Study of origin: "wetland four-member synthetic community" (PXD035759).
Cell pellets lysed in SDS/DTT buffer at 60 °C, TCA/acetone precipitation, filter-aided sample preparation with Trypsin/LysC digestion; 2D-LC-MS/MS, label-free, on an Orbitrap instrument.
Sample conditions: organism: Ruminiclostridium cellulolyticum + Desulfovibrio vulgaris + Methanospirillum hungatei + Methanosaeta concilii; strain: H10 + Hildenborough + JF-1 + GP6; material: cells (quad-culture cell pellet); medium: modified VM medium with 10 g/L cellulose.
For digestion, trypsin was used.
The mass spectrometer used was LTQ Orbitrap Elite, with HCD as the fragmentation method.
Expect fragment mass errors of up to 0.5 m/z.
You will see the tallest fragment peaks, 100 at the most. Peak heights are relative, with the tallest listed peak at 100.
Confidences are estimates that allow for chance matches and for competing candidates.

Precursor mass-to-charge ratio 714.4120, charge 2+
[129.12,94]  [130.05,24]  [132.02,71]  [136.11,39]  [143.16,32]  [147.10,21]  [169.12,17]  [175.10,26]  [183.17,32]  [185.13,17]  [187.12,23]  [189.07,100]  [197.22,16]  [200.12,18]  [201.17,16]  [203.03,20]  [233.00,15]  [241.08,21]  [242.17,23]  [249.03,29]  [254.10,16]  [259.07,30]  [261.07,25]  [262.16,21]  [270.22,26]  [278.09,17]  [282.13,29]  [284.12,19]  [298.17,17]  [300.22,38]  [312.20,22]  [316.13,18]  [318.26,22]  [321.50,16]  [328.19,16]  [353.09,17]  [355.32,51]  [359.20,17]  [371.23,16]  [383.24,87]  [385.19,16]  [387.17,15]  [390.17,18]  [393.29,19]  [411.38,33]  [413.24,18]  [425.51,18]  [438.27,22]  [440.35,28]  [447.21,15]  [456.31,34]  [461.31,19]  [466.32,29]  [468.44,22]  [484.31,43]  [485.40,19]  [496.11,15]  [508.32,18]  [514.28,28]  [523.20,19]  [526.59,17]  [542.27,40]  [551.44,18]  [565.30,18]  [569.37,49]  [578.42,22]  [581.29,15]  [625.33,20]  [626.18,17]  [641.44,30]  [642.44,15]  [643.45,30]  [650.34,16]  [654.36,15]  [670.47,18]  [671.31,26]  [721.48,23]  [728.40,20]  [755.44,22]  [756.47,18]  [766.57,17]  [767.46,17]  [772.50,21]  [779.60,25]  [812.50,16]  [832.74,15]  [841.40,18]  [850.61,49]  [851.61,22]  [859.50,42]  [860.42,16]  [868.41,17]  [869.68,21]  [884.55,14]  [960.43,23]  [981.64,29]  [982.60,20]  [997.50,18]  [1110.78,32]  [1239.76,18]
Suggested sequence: IKLITPIAMEEGL
Estimated confidence: 0.99
Mods: none
Molecular formula: C65H114N14O19S
Intensity explained: 28%
Protein's organism: Ruminiclostridium cellulolyticum
Precursor neutral mass: 1426.809 Da
Peptide ends: one end was not made by the enzyme
Fragment annotation:
132.02 → y1+
189.07 → y2+
242.17 → b2+
318.26 → y3+
355.32 → b3+
440.35 → a4+
447.21 → y4+
468.44 → b4+
551.44 → b5-H2O+
569.37 → b5+
578.42 → y5+
779.60 → b7+
850.61 → b8+
851.61 → b8+ isotope
859.50 → y8+
860.42 → y8+ isotope
960.43 → y9+
981.64 → b9+
982.60 → b9+ isotope
1110.78 → b10+
1239.76 → b11+